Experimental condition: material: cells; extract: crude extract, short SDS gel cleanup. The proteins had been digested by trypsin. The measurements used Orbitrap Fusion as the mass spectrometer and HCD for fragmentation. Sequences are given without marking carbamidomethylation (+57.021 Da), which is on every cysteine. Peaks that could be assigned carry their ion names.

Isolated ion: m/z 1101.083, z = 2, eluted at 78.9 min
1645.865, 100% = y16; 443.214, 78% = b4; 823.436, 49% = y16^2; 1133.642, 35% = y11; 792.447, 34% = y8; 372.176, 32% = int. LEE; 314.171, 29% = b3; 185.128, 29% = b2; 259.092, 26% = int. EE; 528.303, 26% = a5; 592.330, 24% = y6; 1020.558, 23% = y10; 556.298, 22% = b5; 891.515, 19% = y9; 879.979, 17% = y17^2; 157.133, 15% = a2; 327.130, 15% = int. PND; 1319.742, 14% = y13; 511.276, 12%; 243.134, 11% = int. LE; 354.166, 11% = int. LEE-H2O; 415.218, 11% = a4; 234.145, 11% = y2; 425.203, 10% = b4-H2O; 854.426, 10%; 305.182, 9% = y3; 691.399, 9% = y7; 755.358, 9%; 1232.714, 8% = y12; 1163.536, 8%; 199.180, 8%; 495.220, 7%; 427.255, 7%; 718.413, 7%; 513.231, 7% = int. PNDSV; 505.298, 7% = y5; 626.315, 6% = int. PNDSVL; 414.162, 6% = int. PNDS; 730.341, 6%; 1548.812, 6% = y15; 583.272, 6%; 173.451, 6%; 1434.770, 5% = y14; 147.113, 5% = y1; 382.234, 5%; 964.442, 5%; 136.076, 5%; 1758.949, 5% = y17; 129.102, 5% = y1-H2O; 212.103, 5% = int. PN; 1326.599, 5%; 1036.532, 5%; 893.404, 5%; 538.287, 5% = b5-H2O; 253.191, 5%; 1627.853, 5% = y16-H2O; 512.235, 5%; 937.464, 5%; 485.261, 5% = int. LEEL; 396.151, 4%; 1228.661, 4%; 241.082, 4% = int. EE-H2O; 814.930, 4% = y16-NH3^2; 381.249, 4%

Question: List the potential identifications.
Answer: ALEELPNDSVLEVTVSSLASK [very high]
Another precursor seems to contribute: IIGDETDMYAQAYFAYDSK, 2+, precursor 1100.99. Ions: 512.235 is y4, 583.272 is y5, 730.341 is y6, 893.404 is y7, 964.442 is y8, 1163.536 is y10, 1326.599 is y11